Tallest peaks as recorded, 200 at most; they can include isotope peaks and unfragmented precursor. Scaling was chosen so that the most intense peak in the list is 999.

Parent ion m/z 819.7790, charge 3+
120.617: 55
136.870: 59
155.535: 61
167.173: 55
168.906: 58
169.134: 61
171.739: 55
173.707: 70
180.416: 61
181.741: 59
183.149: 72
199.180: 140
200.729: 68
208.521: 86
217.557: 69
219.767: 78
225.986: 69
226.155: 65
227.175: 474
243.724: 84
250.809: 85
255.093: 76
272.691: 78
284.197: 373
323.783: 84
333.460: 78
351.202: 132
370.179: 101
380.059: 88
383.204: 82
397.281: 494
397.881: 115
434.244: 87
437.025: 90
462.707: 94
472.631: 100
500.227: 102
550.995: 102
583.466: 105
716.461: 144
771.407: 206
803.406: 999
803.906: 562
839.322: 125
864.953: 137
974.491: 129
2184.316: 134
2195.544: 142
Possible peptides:
- LLVAIVGGEPGPVVDM[+15.9949]TAAEHLPR (confidence 60%)
Precursor neutral mass: 2456.315 Da
What each peak is: 199.180 a2, 227.175 b2, 284.197 internal LVA, 351.202 internal PGPV, 397.281 b4, 771.407 y15-CH4SO 2+, 803.406 y15 2+, 803.906 y15 2+ 13C, 974.491 y19 2+

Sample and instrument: Sample species: Candidatus Thiodictyon syntrophicum str. Cad16. Purple sulfur bacterium str. Cad16T cultures were incubated in dialysis bags in the Lake Cadagno chemocline for three months. Samples were taken during day (light) and night (dark) to compare the proteome by label-free quantitative proteomics. Cell pellets lysed in sodium deoxycholate, sonicated, digested with iST kit; nanoLC C18 column, Q Exactive DDA, label-free quantification with MaxQuant. Sample conditions: strain: Cad16T; genome: GCA_002813775.1; material: cells from in situ dialysis bag culture; medium: autotrophic Pfennig's medium II; setting: Lake Cadagno chemocline, in situ. Proteolysis was carried out with trypsin. The spectra come from Q Exactive, and fragmentation was by HCD.